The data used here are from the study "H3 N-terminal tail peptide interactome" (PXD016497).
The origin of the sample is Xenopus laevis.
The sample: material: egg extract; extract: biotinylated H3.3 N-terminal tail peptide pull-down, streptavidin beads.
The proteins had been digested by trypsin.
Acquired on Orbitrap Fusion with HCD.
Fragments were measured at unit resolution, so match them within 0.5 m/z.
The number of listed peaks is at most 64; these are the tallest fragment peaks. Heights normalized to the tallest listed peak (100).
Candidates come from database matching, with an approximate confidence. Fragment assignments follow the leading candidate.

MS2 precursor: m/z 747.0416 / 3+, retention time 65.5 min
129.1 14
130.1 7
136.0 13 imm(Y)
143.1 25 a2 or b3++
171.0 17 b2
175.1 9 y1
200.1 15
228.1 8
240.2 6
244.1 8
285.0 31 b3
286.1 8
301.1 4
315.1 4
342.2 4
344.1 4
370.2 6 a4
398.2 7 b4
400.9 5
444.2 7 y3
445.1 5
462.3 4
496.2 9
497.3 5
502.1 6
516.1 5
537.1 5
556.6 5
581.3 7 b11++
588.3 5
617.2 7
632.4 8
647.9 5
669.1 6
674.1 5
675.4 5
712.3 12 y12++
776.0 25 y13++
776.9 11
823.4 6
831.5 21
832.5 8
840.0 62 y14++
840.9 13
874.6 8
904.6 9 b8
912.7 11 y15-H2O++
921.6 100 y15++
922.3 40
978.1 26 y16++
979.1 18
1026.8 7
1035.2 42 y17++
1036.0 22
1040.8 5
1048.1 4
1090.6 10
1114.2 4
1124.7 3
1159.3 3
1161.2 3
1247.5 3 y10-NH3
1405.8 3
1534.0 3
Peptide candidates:
  AVNLYQQSASVFENEDRLR | near certain
Molecular formula: C96H151N29O33
Theoretical neutral mass: 2238.1029 Da
Share of listed intensity explained: 53%
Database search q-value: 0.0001
Protein match: Gamma-soluble NSF attachment protein (napg.L, Q2VPG7)
Location: 133-151
Organism: Xenopus laevis
Precursor neutral mass: 2238.103 Da
Stretches of unproven order: A1-V2, A9-V11, F12-D16, R17-L18